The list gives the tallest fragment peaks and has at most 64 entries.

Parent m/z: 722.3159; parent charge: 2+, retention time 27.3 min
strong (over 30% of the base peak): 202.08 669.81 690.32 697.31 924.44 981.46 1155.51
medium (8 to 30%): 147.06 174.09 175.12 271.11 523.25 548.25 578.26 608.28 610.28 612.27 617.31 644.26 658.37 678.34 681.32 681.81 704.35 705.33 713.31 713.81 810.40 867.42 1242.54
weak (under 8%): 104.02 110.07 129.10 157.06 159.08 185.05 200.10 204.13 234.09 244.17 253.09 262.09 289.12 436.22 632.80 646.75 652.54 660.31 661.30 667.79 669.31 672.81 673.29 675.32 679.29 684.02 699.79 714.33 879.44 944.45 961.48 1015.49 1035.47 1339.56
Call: NSSC[+71.0371]GGGISSSSSSR
How sure: probable
Mods: propionamide on C4
Calculated monoisotopic mass: 1442.6056 Da
Precursor mass error: +8.1 ppm
Intensity explained: 56%
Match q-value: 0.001
Source protein: Oxysterol-binding protein-related protein 11 (OSBPL11, Q9BXB4)
Residues: 31-45
Taxon: Homo sapiens
Measured neutral mass: 1442.617 Da
Stretches of unproven order: N1-S2
Annotation:
174.09: a2
175.12: y1
185.05: b2-NH3
202.08: b2
234.09: internal SC[+71.0371]-CO
262.09: internal SC[+71.0371]
271.11: b3-H2O
289.12: b3
436.22: y4
523.25: y5
578.26: y12++
610.28: y6
697.31: y7
713.31: precursor-H2O++
713.81: precursor-NH3++
810.40: y8
867.42: y9
924.44: y10
981.46: y11
1155.51: y12
1242.54: y13

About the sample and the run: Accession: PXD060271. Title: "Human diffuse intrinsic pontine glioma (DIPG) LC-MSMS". Sample origin: Homo sapiens. Protease: trypsin. Fragmentation was carried out by HCD, with Q Exactive HF as the instrument.